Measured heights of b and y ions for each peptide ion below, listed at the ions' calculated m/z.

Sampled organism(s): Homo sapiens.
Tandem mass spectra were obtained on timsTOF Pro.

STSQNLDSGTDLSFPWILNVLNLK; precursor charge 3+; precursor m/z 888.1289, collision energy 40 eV
374.240 24 y3
487.324 18 y4
518.221 18 b5
556.845 31 y9++
586.392 9 y5
605.371 100 y10++
631.305 13 b6
678.906 27 y11++
700.435 21 y6
746.332 19 b7
813.519 13 y7
833.364 11 b8
836.477 11 y14++
926.603 12 y8
991.433 9 b10
1106.460 17 b11
1112.683 17 y9
1130.105 31 y20++
1209.735 9 y10
1219.544 9 b12
1306.576 2 b13
1453.644 8 b14

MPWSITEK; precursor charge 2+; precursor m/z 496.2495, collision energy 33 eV
377.203 19 y3
415.180 5 b3
490.287 34 y4
577.319 100 y5
763.398 52 y6
860.451 36 y7

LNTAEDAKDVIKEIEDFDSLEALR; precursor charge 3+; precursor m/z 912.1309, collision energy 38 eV
301.187 59 y5++
359.240 44 y3
488.283 24 y4
601.367 32 y5
649.851 61 b12++
688.399 50 y6
714.372 49 b13++
715.326 59 b7
718.849 69 y12++
770.914 61 b14++
803.426 15 y7
835.436 50 b15++
888.973 61 y15++
946.486 81 y16++
950.494 100 y8
1023.997 77 b18++
1046.052 56 y18++
1065.521 35 y9
1103.566 59 y19++
1170.600 37 b11
1188.576 43 b21++
1194.564 41 y10
1203.605 68 y21++
1254.129 8 y22++

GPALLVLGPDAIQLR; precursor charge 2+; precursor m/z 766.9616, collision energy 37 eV
226.119 49 b3
339.203 58 b4
452.287 64 b5
529.346 41 y4
551.355 90 b6
600.383 33 y5
664.439 63 b7
715.410 40 y6
721.461 45 b8
812.462 71 y7
869.484 100 y8
933.540 47 b10
982.568 59 y9
1004.578 85 b11
1081.636 16 y10
1117.662 6 b12
1194.720 34 y11

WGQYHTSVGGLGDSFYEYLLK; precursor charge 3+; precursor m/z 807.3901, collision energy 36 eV
260.197 48 y2
372.167 29 b3
373.281 47 y3
531.779 66 y8++
536.344 30 y4
537.244 86 b10++
617.803 47 y10++
622.296 74 b12++
665.387 37 y5
672.289 53 b5
674.345 67 y11++
679.810 65 b13++
702.856 46 y12++
723.326 76 b14++
731.367 6 y13++
773.337 33 b6
824.417 94 y15++
828.450 79 y6
860.369 36 b7
874.941 55 y16++
943.470 43 y17++
959.437 89 b8
975.519 33 y7
1025.002 35 y18++
1062.551 14 y8
1073.480 100 b10
1080.987 32 b19++
1117.542 39 y20++
1137.529 37 b20++
1177.578 72 y9
1186.564 7 b11
1234.599 45 y10

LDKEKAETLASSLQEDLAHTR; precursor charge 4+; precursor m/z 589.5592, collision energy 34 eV
357.213 33 b3
413.226 80 y3
458.243 18 b8++
484.263 41 y4
486.256 31 b4
514.785 46 b9++
585.299 28 y10++
593.819 100 b11++
597.347 65 y5
614.351 46 b5
628.815 67 y11++
664.334 34 y12++
712.374 72 y6
771.400 45 y14++
814.430 41 b7
841.416 50 y7
871.439 30 y16++
915.478 28 b8
969.475 20 y8
1186.631 32 b11
1273.663 12 b12

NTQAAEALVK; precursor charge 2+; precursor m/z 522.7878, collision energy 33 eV
430.302 100 y4
559.345 40 y5
630.382 53 y6
701.419 94 y7
930.525 81 y9

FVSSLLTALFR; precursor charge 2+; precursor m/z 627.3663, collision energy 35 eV
247.144 39 b2
334.176 46 b3
435.271 42 y3
506.309 36 y4
607.356 79 y5
720.440 100 y6
833.524 25 y7
920.556 29 y8
1007.588 66 y9

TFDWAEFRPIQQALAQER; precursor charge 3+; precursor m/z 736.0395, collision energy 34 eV
252.132 54 y4++
364.150 33 b3
432.220 30 y3
503.257 7 y4
527.243 20 b8++
550.230 49 b4
577.320 41 y10++
616.341 39 y5
621.267 20 b5
632.311 13 b10++
655.370 30 y11++
687.378 33 y6
728.905 58 y12++
750.309 25 b6
793.426 89 y13++
795.889 35 b13++
815.437 25 y7
828.944 31 y14++
897.378 38 b7
921.984 38 y15++
943.496 43 y8
979.498 100 y16++
1056.580 26 y9
1153.632 26 y10

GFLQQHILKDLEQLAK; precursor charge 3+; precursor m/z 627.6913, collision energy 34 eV
331.234 47 y3
446.240 49 b4
588.335 74 y5
647.369 44 b11++
654.388 63 y11++
701.419 55 y6
718.417 91 y12++
775.920 46 b13++
782.446 100 y13++
816.446 56 y7
824.441 54 b7
838.988 68 y14++
944.541 54 y8
1057.625 34 y9
1422.774 57 b12

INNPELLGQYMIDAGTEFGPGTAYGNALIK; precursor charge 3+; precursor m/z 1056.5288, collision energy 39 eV
228.134 52 b2
373.281 77 y3
552.806 92 y11++
568.273 44 b5
581.317 68 y12++
615.382 58 y6
654.851 16 y13++
681.357 39 b6
719.372 48 y14++
769.896 90 y15++
778.446 73 y7
794.441 69 b7
833.925 100 y17++
849.483 60 y8
851.462 40 b8
950.531 17 y9
979.521 16 b9
1007.552 39 y10
1095.033 57 y21++
1104.605 56 y11
1159.062 50 y22++
1161.626 36 y12
1187.573 48 y23++
1273.625 15 b11
1308.695 18 y13

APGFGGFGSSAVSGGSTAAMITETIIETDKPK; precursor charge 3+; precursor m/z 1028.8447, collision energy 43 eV
588.335 57 y5
634.298 91 b7
637.846 76 y11++
759.908 100 y13++
778.352 42 b9
830.945 93 y15++
936.421 30 b11
1035.489 67 b12
1044.594 18 y9
1122.521 78 b13
1173.636 34 y10
1197.607 39 y24++